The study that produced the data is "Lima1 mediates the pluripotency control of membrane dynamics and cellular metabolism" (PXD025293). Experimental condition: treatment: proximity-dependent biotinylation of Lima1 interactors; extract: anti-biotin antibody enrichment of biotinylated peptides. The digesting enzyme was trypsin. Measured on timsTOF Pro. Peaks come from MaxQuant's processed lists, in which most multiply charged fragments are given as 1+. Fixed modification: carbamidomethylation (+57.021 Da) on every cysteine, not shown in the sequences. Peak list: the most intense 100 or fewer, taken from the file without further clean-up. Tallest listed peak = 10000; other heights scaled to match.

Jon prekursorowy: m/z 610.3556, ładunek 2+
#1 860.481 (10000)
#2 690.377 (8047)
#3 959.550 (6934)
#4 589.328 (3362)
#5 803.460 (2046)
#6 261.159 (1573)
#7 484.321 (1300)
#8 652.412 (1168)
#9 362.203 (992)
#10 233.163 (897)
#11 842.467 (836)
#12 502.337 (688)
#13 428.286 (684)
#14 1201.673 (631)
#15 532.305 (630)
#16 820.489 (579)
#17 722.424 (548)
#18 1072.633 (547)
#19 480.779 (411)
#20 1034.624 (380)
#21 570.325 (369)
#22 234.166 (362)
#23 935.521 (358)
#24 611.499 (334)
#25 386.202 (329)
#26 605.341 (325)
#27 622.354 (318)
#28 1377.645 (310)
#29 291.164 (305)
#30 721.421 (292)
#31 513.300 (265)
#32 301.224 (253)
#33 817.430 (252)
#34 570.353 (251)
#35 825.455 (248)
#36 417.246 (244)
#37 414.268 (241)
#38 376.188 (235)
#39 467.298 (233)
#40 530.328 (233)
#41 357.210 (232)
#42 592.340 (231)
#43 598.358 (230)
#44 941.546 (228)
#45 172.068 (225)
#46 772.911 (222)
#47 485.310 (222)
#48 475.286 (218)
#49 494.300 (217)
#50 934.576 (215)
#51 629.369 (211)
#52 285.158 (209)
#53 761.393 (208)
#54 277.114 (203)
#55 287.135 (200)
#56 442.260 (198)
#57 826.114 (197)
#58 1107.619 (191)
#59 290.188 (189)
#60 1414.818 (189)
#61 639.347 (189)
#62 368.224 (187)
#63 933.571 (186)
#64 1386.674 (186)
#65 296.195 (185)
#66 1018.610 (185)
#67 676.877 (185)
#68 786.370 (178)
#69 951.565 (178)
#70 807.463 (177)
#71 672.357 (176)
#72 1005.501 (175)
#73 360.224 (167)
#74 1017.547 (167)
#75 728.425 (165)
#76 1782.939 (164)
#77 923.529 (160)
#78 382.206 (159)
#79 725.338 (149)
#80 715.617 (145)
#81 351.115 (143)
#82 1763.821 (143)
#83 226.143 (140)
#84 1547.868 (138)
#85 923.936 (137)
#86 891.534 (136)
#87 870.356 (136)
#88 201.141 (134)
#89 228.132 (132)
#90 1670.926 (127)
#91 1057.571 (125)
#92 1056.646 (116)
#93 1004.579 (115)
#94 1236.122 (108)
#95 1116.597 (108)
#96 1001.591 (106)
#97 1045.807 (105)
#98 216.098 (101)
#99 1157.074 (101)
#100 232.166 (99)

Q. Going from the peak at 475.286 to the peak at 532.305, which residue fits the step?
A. The peaks are 57.019 apart, matching glycine (G) with residue mass 57.021.

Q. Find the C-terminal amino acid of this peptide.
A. That is lysine (K).

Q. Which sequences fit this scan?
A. FLVGLTGGIASGK
Probability correct: 99%
Other contenders: n/a

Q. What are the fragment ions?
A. 860.481 = y10; 690.377 = y8; 959.550 = y11; 589.328 = y7; 803.460 = y9; 261.159 = b2; 362.203 = y4; 233.163 = a2; 842.467 = y10-H2O; 502.337 = a5; 532.305 = y6; 1072.633 = y12; 234.166 = a2 iso1; 291.164 = y3; 417.246 = b4; 530.328 = b5; 941.546 = y11-H2O; 475.286 = y5; 672.357 = y8-H2O; 360.224 = b3; 228.132 = int. GGI; 216.098 = int. TGG

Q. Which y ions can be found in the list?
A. y3, y4, y5, y6, y7, y8, y9, y10, y11 and y12.

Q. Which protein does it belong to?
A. Dephospho-CoA kinase domain-containing protein (Dcakd, Q8BHC4), residues 2 to 14.

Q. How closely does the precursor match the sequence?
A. The calculated m/z equals 610.3559; accordingly, the error equals -0.5 ppm.

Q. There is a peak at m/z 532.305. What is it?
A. Assignment for m/z 532.305: y6, i.e. the last 6 residues (GIASGK), charge 1+.